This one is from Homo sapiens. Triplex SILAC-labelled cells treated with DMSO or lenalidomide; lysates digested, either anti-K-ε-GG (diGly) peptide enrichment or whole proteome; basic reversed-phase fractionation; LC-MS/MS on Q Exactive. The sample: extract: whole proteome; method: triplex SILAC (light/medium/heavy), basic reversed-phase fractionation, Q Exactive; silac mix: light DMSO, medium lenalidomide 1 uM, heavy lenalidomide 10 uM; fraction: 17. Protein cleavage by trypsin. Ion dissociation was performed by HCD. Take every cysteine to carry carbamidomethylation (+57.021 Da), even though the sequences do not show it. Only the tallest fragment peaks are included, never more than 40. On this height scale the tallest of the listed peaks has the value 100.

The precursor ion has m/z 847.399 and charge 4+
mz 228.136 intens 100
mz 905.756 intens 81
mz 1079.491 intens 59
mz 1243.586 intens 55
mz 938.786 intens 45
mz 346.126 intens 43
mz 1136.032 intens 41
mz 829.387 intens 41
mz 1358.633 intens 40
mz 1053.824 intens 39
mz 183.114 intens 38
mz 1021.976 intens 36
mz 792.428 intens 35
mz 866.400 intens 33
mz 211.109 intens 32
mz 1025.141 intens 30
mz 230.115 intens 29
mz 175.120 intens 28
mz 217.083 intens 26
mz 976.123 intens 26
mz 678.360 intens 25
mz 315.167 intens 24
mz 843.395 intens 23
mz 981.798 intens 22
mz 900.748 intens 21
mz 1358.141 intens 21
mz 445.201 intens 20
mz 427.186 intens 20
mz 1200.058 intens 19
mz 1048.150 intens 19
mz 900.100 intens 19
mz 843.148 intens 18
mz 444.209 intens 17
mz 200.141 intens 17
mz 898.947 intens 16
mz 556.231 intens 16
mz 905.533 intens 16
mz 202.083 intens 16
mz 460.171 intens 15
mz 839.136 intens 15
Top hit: LNSEEVTQSQLDSCTSHDGHQQLSEVSSKR
Certainty: 90%
Alternatives: nothing close
Modifications: only the fixed ones
Elemental formula: C135H220N44O56S
Calculated mass: 3385.5441 Da
Bonds covered: 13 of 29
Species: Homo sapiens
Measured neutral mass: 3385.567 Da
Residues the ladder does not order: L1-N2, T7-Q8, S13-D18, G19-L23, S24-K29
Ions assigned:
175.120 y1 +R
792.428 y7
678.360 y12++
1021.976 y18++
1079.491 y19++ +D
1136.032 y20++ +L
1200.058 y21++ +Q
1243.586 y22++ +S
829.387 y22+++
1358.141 y24++ +TQ
905.756 y24+++
938.786 y25+++ +V
981.798 y26+++ +E
1053.824 y28+++ +SE
228.136 b2 +LN
315.167 b3 +S
444.209 b4 +E
211.109 b2-NH3
427.186 b4-NH3
556.231 b5-NH3
200.141 a2
843.148 precursor-NH3++++
202.083 internal-NS
217.083 internal-SE
230.115 internal-TQ
346.126 internal-SEE
460.171 internal-NSEE
843.395 precursor-NH3++++ isotope
1358.633 y24++ isotope